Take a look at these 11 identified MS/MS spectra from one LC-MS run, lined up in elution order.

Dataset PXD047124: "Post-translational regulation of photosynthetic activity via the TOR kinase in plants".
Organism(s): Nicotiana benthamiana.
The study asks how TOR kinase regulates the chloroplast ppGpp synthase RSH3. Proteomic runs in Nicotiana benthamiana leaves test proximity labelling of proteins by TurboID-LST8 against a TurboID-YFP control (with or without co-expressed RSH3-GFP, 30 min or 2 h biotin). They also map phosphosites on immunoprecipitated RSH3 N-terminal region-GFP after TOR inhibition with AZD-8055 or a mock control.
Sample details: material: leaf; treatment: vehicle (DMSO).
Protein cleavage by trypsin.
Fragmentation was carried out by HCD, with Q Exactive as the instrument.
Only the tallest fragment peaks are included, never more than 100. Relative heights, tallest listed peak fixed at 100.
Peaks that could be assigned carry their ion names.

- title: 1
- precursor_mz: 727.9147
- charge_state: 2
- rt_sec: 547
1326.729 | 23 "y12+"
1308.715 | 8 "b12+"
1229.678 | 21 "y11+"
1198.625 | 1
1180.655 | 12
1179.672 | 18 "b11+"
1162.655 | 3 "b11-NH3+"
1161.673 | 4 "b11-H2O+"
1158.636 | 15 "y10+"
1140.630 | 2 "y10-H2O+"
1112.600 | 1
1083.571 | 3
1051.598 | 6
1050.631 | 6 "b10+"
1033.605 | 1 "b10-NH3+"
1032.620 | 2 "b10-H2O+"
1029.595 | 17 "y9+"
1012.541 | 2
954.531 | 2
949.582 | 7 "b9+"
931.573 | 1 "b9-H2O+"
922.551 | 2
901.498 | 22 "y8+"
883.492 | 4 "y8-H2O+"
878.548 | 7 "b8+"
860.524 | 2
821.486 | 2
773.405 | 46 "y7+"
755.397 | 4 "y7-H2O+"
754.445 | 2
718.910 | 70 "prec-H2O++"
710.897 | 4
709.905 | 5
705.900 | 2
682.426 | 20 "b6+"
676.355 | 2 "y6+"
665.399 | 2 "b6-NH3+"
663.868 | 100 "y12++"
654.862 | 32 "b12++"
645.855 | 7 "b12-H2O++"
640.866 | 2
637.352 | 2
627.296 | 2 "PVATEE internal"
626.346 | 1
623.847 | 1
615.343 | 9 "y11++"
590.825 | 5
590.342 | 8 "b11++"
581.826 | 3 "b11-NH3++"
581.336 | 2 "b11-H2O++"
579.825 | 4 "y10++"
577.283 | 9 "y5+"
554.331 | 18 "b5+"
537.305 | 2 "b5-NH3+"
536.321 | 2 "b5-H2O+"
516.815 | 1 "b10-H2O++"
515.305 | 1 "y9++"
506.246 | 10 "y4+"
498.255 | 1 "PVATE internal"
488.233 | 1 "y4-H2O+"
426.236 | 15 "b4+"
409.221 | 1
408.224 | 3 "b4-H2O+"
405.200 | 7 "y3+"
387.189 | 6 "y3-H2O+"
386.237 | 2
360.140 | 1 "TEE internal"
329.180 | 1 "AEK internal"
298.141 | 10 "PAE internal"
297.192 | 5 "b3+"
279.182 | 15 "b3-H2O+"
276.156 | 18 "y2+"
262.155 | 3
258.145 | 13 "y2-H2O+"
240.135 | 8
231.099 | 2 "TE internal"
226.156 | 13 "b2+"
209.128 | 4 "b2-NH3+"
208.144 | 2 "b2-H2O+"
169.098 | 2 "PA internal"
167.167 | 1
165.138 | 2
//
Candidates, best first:
* KPAEKKPVATEEK: 99%
Formula: C64H111N17O21

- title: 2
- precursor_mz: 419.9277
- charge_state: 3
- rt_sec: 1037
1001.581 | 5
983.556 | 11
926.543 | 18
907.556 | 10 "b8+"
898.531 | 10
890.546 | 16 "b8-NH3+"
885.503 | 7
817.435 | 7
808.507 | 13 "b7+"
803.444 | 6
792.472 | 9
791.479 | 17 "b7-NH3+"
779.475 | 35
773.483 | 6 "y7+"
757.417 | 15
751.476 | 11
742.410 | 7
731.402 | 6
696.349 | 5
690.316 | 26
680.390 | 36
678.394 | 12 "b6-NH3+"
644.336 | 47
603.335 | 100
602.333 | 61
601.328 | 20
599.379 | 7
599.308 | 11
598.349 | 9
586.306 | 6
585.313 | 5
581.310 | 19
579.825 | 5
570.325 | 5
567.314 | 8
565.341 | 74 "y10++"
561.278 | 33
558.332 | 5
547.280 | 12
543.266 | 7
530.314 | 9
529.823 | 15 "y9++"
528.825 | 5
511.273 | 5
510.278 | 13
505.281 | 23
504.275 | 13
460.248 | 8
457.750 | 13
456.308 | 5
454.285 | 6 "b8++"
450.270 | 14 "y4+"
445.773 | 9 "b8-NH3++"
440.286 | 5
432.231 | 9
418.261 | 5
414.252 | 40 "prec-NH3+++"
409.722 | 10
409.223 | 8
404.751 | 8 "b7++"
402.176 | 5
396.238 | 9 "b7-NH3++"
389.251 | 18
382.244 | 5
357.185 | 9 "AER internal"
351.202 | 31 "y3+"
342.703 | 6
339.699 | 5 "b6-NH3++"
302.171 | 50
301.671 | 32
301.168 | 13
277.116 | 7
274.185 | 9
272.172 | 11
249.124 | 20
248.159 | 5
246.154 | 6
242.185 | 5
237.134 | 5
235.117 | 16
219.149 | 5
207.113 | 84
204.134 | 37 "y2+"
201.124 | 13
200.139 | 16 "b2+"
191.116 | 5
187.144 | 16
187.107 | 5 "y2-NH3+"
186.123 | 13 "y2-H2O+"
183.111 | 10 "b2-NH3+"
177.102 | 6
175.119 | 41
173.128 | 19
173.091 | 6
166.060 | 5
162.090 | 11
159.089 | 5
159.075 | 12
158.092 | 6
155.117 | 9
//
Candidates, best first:
* KAERPLIVFGK: 99%
Formula: C59H100N16O14

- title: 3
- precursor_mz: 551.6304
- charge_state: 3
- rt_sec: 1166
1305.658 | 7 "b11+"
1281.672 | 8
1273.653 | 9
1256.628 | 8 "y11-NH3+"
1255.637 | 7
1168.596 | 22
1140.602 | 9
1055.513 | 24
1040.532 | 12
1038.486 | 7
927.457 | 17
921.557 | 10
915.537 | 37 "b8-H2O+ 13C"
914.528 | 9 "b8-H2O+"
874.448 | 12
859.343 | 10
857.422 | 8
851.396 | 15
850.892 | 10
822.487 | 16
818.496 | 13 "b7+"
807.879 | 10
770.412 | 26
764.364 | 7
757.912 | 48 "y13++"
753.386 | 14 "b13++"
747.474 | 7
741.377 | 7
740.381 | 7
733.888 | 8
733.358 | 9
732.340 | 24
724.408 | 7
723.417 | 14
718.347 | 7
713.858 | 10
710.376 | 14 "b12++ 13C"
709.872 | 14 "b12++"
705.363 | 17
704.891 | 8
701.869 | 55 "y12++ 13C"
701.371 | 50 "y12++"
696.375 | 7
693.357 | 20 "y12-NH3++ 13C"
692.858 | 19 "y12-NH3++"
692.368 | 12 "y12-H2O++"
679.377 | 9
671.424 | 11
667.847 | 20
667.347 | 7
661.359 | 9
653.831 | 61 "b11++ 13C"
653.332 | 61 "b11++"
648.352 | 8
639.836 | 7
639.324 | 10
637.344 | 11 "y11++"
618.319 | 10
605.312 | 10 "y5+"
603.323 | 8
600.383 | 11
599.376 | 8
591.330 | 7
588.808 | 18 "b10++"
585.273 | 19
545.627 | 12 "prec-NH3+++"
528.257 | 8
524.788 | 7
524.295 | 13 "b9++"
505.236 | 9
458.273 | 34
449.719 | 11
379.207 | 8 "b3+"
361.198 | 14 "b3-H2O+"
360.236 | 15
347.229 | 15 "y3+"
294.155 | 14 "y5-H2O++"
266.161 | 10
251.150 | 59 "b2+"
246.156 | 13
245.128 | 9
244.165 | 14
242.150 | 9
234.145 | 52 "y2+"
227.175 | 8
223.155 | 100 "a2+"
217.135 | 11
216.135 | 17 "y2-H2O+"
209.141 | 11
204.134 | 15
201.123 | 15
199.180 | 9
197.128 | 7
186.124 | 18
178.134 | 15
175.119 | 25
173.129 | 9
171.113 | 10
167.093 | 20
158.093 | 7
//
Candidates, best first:
* HIQLAVRNDEELSK via the M+1 peak: 90%
Formula: C70H118N22O24

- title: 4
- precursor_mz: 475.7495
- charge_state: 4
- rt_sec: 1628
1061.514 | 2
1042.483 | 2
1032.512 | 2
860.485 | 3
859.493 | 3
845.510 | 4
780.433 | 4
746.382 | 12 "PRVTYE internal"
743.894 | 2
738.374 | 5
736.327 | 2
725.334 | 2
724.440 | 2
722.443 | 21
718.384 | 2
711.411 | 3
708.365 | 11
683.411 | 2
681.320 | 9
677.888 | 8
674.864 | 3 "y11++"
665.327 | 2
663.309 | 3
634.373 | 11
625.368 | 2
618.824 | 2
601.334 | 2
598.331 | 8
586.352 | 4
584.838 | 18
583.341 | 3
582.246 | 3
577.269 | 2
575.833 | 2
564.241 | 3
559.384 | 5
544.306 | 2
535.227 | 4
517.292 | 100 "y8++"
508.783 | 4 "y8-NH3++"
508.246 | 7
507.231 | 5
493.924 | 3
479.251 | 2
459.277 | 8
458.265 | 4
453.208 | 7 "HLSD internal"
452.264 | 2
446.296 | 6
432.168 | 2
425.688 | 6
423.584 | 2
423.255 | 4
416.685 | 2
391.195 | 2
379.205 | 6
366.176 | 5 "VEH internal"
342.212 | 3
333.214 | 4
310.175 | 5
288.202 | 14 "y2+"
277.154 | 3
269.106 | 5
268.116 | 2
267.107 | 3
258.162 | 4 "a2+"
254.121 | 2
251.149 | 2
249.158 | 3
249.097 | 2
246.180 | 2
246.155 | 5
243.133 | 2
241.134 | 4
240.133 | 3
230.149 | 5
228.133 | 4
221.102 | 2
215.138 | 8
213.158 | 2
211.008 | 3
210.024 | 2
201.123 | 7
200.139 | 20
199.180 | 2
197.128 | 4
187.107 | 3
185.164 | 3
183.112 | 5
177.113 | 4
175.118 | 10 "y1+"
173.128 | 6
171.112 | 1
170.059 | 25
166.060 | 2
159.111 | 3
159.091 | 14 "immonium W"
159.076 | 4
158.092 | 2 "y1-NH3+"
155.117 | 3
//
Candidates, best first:
* WVEHLSDPRVTYEIR: 90%
Formula: C86H130N24O25

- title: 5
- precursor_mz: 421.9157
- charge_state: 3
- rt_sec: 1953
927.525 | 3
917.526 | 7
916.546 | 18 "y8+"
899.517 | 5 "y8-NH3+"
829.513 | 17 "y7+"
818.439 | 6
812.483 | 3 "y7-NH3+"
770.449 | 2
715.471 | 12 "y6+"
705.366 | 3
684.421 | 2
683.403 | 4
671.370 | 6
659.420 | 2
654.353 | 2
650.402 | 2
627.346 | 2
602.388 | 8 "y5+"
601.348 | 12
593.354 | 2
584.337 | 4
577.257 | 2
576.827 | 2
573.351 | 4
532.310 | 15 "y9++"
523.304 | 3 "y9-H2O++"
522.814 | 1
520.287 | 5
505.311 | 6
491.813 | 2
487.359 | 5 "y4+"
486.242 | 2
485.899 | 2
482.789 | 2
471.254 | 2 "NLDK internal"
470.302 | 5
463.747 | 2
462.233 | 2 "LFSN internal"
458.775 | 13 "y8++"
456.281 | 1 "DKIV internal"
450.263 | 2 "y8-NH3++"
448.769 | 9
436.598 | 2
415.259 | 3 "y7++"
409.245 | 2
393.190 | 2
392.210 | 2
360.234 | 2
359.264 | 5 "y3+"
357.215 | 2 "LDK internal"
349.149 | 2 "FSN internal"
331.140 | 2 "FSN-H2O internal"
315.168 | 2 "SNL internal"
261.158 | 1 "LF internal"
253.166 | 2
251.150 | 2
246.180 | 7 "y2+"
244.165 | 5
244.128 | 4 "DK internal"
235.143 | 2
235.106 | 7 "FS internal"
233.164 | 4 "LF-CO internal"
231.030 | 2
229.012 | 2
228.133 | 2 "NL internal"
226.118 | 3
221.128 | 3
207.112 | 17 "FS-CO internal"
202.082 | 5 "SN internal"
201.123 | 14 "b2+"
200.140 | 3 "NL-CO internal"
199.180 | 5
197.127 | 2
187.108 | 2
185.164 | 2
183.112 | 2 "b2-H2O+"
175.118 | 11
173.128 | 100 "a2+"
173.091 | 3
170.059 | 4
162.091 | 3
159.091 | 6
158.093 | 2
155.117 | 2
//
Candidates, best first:
* SLFSNLDKIVK: 99%
Formula: C58H98N14O17 | Protein: Probable 3-hydroxyacyl-CoA dehydrogenase B0272.3 (LOC104249790, A0A1U7YKG8) | Position in protein: 100-110

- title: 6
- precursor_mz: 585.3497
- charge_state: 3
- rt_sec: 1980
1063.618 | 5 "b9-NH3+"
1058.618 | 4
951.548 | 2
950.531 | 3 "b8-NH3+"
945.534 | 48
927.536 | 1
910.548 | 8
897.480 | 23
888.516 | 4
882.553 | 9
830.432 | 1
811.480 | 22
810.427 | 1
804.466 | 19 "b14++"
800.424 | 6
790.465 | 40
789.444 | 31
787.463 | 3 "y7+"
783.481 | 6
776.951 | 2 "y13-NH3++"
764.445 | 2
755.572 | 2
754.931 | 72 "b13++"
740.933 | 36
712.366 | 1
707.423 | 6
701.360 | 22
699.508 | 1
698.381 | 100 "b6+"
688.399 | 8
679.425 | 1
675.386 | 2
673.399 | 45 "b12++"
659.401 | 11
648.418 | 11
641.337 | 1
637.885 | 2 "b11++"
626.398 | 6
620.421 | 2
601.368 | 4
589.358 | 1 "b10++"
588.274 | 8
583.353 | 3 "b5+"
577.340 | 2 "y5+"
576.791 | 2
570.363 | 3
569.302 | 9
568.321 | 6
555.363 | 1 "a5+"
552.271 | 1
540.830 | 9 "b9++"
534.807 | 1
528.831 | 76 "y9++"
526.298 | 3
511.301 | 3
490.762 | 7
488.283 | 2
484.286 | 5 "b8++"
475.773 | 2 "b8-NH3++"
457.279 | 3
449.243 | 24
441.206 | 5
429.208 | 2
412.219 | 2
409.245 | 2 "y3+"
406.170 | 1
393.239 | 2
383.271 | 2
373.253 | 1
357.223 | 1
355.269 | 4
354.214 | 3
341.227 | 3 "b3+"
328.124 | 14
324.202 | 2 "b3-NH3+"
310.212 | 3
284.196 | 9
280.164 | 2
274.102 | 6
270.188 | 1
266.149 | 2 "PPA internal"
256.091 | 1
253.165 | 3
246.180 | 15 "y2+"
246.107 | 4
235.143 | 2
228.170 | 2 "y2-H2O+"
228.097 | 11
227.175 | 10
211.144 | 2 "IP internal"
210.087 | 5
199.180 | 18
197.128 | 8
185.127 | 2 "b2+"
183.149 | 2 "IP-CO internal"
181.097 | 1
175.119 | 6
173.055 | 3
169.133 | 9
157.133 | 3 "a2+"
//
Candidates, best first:
* ALRLEDLRIPPAYVK: 99%
Formula: C81H136N22O21

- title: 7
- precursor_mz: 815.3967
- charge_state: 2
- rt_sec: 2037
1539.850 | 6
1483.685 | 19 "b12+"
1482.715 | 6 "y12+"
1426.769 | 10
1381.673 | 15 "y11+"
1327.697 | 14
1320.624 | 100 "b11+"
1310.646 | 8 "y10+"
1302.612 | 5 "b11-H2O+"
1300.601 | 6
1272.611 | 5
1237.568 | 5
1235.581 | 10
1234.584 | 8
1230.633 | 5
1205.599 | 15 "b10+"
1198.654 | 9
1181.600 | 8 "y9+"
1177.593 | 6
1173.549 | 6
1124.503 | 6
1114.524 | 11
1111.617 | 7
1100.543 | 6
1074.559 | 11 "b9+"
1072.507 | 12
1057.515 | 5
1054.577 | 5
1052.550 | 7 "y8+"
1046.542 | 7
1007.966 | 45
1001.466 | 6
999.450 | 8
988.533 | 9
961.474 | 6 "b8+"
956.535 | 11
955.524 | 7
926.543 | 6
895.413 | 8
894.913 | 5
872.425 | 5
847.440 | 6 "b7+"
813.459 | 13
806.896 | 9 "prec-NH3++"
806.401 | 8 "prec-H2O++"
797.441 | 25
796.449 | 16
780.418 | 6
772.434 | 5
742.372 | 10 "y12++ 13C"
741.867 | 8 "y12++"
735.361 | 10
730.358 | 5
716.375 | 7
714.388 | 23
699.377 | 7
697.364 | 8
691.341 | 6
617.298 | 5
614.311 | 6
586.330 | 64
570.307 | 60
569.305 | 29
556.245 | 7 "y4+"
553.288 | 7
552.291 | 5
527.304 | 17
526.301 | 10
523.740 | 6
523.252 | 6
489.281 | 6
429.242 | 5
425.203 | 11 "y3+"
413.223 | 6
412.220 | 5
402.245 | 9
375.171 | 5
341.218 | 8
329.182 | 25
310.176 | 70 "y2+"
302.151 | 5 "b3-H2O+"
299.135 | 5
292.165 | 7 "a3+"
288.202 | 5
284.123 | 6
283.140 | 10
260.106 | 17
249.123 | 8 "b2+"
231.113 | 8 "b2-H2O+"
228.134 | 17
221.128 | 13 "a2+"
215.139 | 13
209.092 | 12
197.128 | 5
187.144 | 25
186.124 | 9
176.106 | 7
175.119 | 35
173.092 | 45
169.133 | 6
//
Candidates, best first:
* FTAEELRNIMDYK: 90%
Formula: C72H112N18O23S

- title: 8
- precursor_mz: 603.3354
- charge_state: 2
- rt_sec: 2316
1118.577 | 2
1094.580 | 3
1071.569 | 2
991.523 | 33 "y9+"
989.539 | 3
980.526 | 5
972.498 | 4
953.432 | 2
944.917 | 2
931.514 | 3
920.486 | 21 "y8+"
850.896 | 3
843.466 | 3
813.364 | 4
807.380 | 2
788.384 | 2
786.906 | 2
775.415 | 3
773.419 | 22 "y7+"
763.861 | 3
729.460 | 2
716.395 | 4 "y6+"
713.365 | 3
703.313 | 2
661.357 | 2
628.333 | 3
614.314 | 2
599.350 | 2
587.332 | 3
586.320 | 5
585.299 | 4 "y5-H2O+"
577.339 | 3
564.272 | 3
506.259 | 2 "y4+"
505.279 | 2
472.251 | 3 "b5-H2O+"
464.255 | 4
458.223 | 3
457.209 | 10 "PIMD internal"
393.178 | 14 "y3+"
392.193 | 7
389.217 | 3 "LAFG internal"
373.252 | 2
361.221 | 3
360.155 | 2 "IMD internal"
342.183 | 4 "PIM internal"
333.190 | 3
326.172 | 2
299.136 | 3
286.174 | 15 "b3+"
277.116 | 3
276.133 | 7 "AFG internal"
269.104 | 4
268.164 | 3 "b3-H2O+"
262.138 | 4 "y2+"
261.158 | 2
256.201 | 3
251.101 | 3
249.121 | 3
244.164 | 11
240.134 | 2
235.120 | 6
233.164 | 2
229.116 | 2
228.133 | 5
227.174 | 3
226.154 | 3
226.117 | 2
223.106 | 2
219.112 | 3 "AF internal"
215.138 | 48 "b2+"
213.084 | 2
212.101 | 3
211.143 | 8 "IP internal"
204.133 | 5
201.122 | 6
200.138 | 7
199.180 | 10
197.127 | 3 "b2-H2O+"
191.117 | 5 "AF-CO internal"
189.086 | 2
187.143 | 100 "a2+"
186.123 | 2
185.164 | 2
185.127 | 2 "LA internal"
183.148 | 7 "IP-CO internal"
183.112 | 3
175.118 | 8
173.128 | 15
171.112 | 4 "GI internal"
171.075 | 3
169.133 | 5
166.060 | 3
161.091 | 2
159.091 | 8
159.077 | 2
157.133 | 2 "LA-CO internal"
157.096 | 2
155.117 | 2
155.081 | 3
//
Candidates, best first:
* TLAFGIPIMDK: 99%
Formula: C56H92N12O15S

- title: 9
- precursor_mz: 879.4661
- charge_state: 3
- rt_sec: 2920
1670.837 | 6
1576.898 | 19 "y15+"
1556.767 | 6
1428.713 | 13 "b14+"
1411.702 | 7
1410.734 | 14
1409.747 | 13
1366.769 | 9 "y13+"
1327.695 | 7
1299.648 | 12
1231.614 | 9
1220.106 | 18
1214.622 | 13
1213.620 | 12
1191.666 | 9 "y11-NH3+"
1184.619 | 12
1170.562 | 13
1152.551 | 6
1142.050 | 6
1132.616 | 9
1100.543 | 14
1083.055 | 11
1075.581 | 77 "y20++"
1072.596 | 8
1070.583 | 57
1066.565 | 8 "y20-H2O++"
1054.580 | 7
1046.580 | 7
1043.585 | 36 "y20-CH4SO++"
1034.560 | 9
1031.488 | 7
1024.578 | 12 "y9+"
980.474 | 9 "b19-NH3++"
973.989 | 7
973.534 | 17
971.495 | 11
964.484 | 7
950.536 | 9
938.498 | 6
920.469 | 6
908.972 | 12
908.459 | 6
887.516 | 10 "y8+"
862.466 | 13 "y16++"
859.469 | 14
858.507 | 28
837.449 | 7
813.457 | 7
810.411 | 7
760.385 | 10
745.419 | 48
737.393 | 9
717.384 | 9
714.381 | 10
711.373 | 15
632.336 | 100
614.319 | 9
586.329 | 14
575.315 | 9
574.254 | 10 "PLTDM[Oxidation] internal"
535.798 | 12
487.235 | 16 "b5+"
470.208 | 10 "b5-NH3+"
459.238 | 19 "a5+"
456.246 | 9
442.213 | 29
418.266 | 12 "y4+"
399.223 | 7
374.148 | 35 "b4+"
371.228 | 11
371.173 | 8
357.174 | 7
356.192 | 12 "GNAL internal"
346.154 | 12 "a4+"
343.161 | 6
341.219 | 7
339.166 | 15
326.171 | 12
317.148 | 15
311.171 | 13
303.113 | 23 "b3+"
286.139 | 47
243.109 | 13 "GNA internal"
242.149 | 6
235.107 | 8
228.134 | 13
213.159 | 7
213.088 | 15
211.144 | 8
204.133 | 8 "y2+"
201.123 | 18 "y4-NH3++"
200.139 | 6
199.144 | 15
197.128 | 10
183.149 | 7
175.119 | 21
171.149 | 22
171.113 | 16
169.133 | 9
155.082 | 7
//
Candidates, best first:
* MGNALPLTDM[Oxidation]PLGTAIHNIEITLGK: 90%
Formula: C115H194N30O36S2 | Protein: Large ribosomal subunit protein uL2cz/uL2cy (rpl2-A, Q3C1N6) | Position in protein: 124-148

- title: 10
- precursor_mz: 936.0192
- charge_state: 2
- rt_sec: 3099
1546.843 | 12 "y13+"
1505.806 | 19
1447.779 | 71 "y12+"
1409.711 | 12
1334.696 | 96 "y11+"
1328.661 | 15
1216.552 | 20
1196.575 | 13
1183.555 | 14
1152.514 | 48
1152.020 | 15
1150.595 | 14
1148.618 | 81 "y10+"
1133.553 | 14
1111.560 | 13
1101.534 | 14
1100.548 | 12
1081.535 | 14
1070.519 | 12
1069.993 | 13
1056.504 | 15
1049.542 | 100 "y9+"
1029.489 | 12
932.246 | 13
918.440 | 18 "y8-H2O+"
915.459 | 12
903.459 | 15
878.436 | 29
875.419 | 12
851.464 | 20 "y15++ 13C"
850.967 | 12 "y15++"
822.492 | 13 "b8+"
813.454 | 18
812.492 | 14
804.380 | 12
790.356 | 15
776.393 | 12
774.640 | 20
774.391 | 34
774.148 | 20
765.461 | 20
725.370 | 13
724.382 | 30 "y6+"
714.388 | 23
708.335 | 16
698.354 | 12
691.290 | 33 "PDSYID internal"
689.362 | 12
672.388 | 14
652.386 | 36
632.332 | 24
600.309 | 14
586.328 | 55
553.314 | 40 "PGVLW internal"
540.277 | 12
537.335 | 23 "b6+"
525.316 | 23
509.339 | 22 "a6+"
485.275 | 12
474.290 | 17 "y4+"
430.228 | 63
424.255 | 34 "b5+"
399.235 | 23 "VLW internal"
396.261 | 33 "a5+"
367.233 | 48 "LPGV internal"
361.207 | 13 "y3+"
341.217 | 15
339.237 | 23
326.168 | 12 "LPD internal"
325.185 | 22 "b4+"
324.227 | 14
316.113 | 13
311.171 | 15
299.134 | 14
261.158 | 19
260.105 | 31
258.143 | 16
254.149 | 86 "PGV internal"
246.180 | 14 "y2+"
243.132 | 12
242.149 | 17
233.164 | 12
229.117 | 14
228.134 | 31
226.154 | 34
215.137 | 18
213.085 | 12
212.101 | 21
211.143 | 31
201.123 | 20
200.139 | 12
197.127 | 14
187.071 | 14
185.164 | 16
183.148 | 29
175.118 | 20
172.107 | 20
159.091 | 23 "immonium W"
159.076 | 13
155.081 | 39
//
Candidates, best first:
* GLPGVLWVLPDSYIDVK: 99%
Formula: C90H139N19O24

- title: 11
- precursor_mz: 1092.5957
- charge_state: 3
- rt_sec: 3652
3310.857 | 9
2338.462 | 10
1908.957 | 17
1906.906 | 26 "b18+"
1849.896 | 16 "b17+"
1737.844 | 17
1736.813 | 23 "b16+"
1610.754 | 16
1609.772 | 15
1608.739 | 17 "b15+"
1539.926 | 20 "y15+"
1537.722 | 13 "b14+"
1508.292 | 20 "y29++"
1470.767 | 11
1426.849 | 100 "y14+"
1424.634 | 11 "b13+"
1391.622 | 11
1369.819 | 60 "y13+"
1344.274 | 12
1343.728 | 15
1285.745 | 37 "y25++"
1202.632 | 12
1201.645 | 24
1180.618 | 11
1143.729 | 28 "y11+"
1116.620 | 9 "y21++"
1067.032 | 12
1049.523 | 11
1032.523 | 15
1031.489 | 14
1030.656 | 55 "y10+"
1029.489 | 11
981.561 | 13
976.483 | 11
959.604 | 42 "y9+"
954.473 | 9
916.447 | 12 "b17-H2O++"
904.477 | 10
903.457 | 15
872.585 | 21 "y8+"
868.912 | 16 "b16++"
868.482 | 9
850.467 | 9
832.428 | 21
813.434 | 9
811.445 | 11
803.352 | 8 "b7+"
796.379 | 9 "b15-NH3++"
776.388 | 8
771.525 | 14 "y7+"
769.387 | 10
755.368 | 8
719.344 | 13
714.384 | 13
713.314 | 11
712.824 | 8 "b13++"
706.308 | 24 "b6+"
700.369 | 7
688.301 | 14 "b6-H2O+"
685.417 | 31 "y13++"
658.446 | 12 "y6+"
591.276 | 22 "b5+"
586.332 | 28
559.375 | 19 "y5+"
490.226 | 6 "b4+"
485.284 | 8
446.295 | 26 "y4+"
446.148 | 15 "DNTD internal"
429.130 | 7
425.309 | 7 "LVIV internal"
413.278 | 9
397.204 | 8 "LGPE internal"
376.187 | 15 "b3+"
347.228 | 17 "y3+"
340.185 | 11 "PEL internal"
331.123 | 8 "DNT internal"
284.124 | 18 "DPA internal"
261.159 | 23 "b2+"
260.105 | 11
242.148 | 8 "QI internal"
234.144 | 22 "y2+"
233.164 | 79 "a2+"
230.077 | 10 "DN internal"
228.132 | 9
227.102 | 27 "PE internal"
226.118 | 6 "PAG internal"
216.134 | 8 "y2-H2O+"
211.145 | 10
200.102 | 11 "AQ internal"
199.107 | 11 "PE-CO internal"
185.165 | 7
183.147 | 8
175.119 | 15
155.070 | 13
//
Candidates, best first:
* FIDNTDPAGIDHQIAQLGPELASTLVIVISK: 90%
Formula: C147H239N37O47